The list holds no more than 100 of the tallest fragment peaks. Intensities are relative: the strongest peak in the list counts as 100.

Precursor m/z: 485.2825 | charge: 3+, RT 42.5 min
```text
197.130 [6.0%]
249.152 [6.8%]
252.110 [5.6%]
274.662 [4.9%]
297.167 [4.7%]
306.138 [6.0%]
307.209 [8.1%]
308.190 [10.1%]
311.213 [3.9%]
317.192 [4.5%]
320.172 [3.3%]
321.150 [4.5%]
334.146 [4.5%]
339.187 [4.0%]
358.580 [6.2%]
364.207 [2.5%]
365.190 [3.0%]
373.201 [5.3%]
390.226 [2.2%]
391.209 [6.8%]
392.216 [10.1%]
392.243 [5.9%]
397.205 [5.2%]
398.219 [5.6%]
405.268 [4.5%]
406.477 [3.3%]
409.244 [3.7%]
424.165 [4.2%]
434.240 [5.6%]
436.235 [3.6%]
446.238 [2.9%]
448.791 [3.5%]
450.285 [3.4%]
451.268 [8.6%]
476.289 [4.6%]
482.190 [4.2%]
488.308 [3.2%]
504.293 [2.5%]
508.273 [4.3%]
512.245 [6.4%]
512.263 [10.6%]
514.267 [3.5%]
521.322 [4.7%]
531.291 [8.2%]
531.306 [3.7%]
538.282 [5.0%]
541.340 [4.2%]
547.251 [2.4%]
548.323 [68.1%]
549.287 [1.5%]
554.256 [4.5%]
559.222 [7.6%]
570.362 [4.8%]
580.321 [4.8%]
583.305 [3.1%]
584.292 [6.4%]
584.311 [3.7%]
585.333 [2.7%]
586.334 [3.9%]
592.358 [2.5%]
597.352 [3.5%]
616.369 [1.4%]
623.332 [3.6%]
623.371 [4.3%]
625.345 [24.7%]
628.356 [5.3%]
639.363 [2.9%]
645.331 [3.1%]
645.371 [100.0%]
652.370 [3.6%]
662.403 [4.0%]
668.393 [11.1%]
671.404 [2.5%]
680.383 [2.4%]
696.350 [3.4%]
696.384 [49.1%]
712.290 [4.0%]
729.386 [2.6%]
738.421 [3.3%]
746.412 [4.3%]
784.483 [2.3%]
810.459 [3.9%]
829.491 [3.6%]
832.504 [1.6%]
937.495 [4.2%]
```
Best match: GGHLFLALPPLYR
Est. probability: 0.99
PTMs: none
Molecular formula: C71H108N18O15
Calculated monoisotopic mass: 1452.8242 Da
Cleavages seen: 8 of 12
Source protein: DNA topoisomerase 4 subunit B (parE, O54479)
Protein positions: 582-594
Species: Caulobacter vibrioides
Precursor neutral mass: 1452.826 Da
Stretches of unproven order: G1-H3, L11-R13
Ion assignments:
645.371	y5
548.323	y4
696.384	b7
625.345	b6
668.393	a7
512.263	b5
451.268	y3
531.291	y4-NH3
252.110	b3
398.219	int HLF
434.240	y3-NH3
628.356	y5-NH3
274.662	y4++
321.150	y2-NH3
829.491	y7
597.352	a6
320.172	y2-H2O
365.190	b4

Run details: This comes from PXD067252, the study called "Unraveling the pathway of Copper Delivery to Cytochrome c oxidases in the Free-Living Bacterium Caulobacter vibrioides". Sample species: Caulobacter vibrioides NA1000. For digestion, trypsin was used. MS used: timsTOF Pro.